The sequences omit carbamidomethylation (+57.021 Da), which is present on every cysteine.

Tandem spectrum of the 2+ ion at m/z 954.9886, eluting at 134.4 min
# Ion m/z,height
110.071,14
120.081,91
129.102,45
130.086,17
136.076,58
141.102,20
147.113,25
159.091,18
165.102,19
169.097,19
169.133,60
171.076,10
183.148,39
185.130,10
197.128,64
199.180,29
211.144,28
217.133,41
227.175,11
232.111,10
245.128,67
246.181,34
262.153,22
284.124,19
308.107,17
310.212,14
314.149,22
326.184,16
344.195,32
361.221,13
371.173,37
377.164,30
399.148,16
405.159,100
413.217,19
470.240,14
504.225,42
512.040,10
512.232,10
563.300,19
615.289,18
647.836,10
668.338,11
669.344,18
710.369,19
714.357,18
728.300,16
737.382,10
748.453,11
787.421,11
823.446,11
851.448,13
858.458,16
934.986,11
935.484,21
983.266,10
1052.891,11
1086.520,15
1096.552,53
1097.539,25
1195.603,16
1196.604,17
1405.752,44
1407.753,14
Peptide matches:
* VPFCPIVGSEIFSTEVK (near certain, 99%)
Modified residues: only the fixed ones
Chemical formula: C88H137N19O26S
Calculated mass: 1907.9703 Da
Error: -4.0 ppm
Residues the ladder does not order: V1-P2, P5-I6, G8-E10, S13-E15
Ion assignments: immonium F = 120.081, y1-H2O = 129.102, y1-NH3 = 130.086, y1 = 147.113, a2 = 169.133, b2 = 197.128, y2 = 246.181, int(PIV) = 310.212, b3-H2O = 326.184, b3 = 344.195, int(CPI) = 371.173, int(PFC) = 405.159, int(CPIV) = 470.240, b4 = 504.225, y5 = 563.300, int(PFCPI) = 615.289, y6 = 710.369, b6 = 714.357, y7 = 823.446, y8-NH3 = 935.484, b10 = 1086.520, y10 = 1096.552, y11 = 1195.603, y11 13C = 1196.604, y13 = 1405.752

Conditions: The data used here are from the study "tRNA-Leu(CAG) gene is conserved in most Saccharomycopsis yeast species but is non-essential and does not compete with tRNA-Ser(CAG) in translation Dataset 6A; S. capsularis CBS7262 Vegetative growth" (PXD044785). Organism of origin: Saccharomycopsis capsularis. Cells scraped from YPD agar; Preomics iST lysis, LysC/trypsin digestion, optional iST column fractionation; C18 nanoLC (60 min for fractions, 180 min for whole lysate) on Q Exactive, DDA top-12 HCD. Enzyme used for proteolysis: trypsin. Data were collected with HCD fragmentation on Q Exactive.